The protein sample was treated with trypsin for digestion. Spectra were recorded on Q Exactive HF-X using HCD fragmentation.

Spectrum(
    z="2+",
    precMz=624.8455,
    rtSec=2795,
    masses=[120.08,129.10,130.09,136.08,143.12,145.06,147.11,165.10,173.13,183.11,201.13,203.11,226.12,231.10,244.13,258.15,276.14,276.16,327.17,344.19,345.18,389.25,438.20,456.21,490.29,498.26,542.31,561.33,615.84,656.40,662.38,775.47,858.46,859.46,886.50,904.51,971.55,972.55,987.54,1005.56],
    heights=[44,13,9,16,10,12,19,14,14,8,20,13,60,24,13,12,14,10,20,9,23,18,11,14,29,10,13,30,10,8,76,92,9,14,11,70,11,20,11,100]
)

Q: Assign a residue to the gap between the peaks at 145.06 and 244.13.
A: A gap of 99.07 fits valine (V), residue mass 99.07.

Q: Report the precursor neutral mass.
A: Mass (neutral) 1247.676 Da, computed as (m/z − 1.00728) × 2.

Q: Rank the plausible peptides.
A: GSVTELTATLEK 99%

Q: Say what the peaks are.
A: 147.11 [y1]; 276.16 [y2]; 389.25 [y3]; 490.29 [y4]; 561.33 [y5]; 662.38 [y6]; 775.47 [y7]; 904.51 [y8]; 1005.56 [y9]; 145.06 [b2]; 244.13 [b3]; 345.18 [b4]; 129.10 [y1-H2O]; 130.09 [y1-NH3]; 258.15 [y2-H2O]; 886.50 [y8-H2O]; 987.54 [y9-H2O]; 226.12 [b3-H2O]; 327.17 [b4-H2O]; 456.21 [b5-H2O]; 615.84 [prec-H2O(2+)]; 173.13 [internal VT-CO]; 183.11 [internal VT-H2O]; 201.13 [internal VT]; 203.11 [internal TE-CO]; 231.10 [internal TE]; 344.19 [internal TEL]